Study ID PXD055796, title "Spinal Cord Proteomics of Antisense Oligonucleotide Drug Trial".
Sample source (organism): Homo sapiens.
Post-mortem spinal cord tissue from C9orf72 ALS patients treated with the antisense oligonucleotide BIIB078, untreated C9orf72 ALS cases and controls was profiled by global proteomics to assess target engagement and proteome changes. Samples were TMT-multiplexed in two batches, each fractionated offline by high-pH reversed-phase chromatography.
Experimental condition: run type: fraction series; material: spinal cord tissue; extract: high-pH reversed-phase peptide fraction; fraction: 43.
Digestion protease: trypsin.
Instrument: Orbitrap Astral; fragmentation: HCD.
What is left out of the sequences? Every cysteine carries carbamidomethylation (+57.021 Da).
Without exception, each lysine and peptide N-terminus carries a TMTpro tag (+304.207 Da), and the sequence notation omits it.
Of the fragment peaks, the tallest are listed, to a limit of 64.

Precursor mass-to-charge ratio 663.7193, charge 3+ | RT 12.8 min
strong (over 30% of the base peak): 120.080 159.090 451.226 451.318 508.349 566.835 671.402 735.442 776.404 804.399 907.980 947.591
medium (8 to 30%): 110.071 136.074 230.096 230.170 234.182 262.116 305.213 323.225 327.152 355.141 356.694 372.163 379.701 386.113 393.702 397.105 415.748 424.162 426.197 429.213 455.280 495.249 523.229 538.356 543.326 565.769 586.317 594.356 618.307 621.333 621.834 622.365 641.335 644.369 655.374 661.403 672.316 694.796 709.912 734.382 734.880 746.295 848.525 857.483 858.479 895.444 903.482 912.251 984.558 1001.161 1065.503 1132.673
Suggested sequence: M[Oxidation]GLIIVNAWYGK 99%
Modified residues: oxidation on M1
Molecular formula: C81[13C]14H151N17[15N]4O22S
Calculated monoisotopic mass: 1988.1414 Da
Explained intensity: 32%
Bond coverage: 8 of 11
Residues whose order the peaks leave open: M1-L3, N7-A8
Peak labels: 136.074 (immonium Y); 159.090 (immonium W); 305.213 (cleaved tag); 451.318 (y1); 508.349 (y2); 594.356 (a3); 622.365 (b3); 671.402 (y3); 735.442 (b4); 848.525 (b5); 857.483 (y4); 947.591 (b6); 1132.673 (b8)